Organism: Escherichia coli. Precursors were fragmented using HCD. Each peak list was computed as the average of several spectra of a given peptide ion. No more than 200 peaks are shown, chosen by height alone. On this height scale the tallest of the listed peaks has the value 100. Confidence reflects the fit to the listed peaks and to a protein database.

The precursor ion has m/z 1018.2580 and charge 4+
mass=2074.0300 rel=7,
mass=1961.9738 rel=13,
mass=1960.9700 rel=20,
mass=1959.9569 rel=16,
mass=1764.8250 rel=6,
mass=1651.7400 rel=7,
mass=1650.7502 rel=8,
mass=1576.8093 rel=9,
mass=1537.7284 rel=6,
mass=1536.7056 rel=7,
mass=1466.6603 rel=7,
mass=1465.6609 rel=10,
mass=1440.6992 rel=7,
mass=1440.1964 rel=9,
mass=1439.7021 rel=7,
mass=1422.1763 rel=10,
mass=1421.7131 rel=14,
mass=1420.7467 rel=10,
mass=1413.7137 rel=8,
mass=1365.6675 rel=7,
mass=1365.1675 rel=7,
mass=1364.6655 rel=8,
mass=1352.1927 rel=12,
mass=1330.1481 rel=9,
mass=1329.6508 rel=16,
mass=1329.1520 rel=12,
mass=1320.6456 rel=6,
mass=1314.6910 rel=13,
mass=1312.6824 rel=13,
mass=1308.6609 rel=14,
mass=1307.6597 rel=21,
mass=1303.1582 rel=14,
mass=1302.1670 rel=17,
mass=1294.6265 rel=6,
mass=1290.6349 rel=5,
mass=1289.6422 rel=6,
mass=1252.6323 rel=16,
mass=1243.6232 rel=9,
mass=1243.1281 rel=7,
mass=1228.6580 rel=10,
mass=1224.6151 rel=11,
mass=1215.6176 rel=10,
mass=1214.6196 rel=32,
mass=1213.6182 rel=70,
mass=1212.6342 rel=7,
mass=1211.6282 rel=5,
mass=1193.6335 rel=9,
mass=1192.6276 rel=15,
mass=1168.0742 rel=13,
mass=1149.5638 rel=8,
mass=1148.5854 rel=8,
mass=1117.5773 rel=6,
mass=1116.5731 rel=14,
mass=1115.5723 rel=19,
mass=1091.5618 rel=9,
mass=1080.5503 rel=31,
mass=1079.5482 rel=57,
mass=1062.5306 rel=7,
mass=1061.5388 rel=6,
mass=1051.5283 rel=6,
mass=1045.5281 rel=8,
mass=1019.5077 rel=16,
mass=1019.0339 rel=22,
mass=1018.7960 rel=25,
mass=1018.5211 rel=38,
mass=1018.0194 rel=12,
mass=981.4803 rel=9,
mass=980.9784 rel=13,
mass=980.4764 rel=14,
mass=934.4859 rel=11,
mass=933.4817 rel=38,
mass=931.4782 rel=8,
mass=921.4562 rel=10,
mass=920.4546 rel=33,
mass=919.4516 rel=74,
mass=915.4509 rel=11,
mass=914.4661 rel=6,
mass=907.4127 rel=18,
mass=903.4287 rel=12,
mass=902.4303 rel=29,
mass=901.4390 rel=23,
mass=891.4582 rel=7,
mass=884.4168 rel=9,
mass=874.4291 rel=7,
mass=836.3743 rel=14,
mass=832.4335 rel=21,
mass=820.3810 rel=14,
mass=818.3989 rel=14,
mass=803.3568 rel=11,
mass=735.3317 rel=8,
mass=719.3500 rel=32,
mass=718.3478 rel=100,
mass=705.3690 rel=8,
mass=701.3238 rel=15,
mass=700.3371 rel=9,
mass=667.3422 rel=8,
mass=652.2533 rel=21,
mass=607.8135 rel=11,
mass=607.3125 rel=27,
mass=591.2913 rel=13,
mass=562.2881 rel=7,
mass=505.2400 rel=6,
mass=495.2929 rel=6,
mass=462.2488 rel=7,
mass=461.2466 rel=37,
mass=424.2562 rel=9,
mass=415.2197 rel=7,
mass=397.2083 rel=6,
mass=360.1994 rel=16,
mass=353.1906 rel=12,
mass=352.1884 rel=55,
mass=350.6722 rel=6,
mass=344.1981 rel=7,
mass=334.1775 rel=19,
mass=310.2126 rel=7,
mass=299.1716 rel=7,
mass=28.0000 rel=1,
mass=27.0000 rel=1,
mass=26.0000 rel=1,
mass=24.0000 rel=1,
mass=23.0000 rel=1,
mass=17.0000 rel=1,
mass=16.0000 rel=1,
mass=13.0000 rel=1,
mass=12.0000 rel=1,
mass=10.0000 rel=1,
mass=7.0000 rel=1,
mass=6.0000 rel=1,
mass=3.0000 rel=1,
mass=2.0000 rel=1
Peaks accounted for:
| m/z | ion |
|---|---|
| 360.20 | y3 +QGR |
| 461.25 | y4 +T |
| 718.35 | y6 +QE |
| 1079.55 | y9 +FTI |
| 1192.63 | y10 +L |
| 1307.66 | y11 +D |
| 1420.75 | y12 +L |
| 1243.13 | y22²⁺ |
| 1329.15 | y24²⁺ +GD |
| 1364.67 | y25²⁺ +A |
| 415.22 | b4 |
| 562.29 | b5 +F |
| 820.38 | b8 +SGN |
| 919.45 | b9 +V |
| 1115.57 | b11 +PV |
| 1228.66 | b12 +L |
| 1439.70 | b28²⁺ |
| 700.34 | y6-H2O |
| 701.32 | y6-NH3 |
| 350.67 | y6-H2O²⁺ |
| 914.47 | y8-H2O |
| 915.45 | y8-NH3 |
| 1061.54 | y9-H2O |
| 1062.53 | y9-NH3 |
| 1289.64 | y11-H2O |
| 1320.65 | y24-NH3²⁺ |
| 397.21 | b4-H2O |
| 803.36 | b8-NH3 |
| 901.44 | b9-H2O |
| 902.43 | b9-NH3 |
| 1211.63 | b12-NH3 |
| 891.46 | a9 |
| 299.17 | int(LNA) |
| 310.21 | int(PVL) |
| 424.26 | int(PVLN) |
| 495.29 | int(PVLNA) |
| 462.25 | y4 iso1 |
| 719.35 | y6 iso1 |
| 903.43 | b9-NH3 iso1 |
| 920.45 | b9 iso1 |
| 921.46 | b9 iso2 |
| 1080.55 | y9 iso1 |
| 1116.57 | b11 iso1 |
| 1117.58 | b11 iso2 |
| 1193.63 | y10 iso1 |
| 1212.63 | b12-NH3 iso1 |
| 1243.62 | y22²⁺ iso1 |
| 1290.63 | y11-H2O iso1 |
| 1308.66 | y11 iso1 |
| 1329.65 | y24²⁺ iso1 |
| 1330.15 | y24²⁺ iso2 |
| 1365.17 | y25²⁺ iso1 |
| 1365.67 | y25²⁺ iso2 |
| 1440.20 | b28²⁺ iso1 |
| 1440.70 | b28²⁺ iso2 |
Best match: LATEFSGNVPVLNAGDGSN(deam)QHPTQTLLDLFTIQETQGR
Posterior probability: 0.90
Alternatives: none in contention
PTMs: deamidation on N19
Calculated mass: 4069.0029 Da
Intensity explained: 48%
Organism: Escherichia coli
Residues whose order the peaks leave open: L1-E4, S6-N8, P10-V11, G15-D16, G17-L26, F30-I32, Q33-E34, Q36-R38